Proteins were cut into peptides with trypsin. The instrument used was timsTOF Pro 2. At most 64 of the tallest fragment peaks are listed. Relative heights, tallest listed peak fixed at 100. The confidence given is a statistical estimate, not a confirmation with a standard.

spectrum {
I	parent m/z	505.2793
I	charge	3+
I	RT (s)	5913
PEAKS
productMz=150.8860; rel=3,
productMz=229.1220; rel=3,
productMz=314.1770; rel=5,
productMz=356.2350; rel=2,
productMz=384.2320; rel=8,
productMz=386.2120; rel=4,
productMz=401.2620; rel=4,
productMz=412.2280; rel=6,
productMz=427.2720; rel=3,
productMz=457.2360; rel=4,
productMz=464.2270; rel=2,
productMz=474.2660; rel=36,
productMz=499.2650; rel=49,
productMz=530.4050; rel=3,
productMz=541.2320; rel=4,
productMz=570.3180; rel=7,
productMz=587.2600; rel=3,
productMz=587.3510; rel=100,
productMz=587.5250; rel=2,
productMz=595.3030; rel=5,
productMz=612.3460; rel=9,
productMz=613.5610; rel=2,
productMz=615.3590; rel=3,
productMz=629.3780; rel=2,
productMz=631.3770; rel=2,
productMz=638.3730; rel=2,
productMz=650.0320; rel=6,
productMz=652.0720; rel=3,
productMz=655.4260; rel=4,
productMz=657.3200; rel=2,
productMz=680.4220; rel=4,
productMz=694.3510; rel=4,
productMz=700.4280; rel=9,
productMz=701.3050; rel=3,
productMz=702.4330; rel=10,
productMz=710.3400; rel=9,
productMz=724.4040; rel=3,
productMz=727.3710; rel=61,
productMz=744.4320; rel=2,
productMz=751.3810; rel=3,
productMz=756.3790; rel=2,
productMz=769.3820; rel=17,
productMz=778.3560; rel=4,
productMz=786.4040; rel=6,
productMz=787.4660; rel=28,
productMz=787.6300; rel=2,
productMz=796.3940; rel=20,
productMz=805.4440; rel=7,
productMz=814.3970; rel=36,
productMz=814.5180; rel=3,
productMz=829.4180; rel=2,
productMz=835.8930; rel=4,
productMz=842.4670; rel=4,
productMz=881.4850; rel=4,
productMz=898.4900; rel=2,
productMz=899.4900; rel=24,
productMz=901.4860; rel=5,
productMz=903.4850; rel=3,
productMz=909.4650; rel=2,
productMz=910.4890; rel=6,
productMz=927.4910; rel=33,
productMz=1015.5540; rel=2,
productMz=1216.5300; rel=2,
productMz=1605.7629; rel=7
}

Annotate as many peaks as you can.
474.2660	y4
587.3510	y5 +I
700.4280	y6 +I
787.4660	y7 +S
384.2320	b3 +RNL
499.2650	b4 +D
612.3460	b5 +L
727.3710	b6 +D
814.3970	b7 +S
927.4910	b8 +I
457.2360	y4-NH3
229.1220	y4-NH3++
570.3180	y5-NH3
710.3400	b6-NH3
796.3940	b7-H2O
909.4650	b8-H2O
356.2350	a3
786.4040	a7
899.4900	a8

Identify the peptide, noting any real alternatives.
1) RNLDLDSIIAEVR (prob. 0.99)